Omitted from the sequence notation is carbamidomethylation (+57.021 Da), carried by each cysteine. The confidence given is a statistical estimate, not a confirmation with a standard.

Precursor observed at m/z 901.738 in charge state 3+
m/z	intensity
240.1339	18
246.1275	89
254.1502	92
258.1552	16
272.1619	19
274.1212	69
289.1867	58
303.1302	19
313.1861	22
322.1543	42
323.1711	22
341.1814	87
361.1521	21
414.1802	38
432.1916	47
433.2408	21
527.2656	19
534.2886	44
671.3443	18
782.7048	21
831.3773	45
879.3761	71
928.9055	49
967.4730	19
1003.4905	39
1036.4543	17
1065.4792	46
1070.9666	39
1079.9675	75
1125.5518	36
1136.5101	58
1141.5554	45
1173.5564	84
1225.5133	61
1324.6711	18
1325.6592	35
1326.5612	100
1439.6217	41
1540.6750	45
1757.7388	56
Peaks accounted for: 433.2408 is y4; 534.2886 is y5; 671.3443 is y6; 831.3773 is y7; 1065.4792 is y9; 1225.5133 is y10; 1326.5612 is y11; 1540.6750 is y13; 1757.7388 is y15; 879.3761 is y15^2; 928.9055 is y16^2; 1036.4543 is y18^2; 1079.9675 is y19^2; 1136.5101 is y20^2; 272.1619 is b3; 432.1916 is b4; 1003.4905 is b10; 1070.9666 is y19-18^2; 254.1502 is b3-18; 414.1802 is b4-18; 527.2656 is b5-18; 246.1275 is internal LC-28; 274.1212 is internal LC; 303.1302 is internal SSQ; 361.1521 is internal CIS
First choice: GTLCISSQVGCTLTCSFCHTGTQK 99%
Modified residues: only the fixed ones
Calculated mass: 2702.1921 Da
Share of listed intensity explained: 68%
Bond coverage: 15 of 23
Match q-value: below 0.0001
Protein match: Dual-specificity RNA methyltransferase RlmN (rlmN, A1B4Z8)

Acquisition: Organism(s): Paracoccus denitrificans PD1222. The sample: strain: PD1222; material: cells; time: mid-exponential phase; extract: SDS lysate, tryptic peptides (SP3). Proteolytic enzyme: trypsin. Measurements were performed with Q Exactive as the instrument.